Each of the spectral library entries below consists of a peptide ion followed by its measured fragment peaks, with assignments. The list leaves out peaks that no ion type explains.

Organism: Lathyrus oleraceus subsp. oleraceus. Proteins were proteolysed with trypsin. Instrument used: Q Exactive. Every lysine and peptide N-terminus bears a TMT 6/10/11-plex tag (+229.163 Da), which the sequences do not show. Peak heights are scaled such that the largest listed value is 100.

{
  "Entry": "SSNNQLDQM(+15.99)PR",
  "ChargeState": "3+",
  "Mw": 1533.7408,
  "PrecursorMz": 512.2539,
  "mz": [112.087,175.119,230.170,244.092,255.145,272.171,289.208,317.202,355.206,376.239,386.224,404.234,483.268,490.282,518.277,547.265,598.294,604.323,615.295,632.319,662.293,711.379,732.383,743.351,760.376],
  "intensity": [5,19,37,5,39,29,11,45,6,17,18,69,85,25,100,16,86,14,14,32,28,41,10,8,10],
  "ion": ["Imm-R-NH3","y1","intact tag","internal DQ","y2-NH3","y2","a1","b1","y3-CH4SO","a2","b2-H2O","b2","y4-CH4SO","a3","b3","y4","y5-CH4SO","a4","b4-NH3","b4","y5","y6-CH4SO","a5","b5-NH3","b5"]
}
Conf.: firm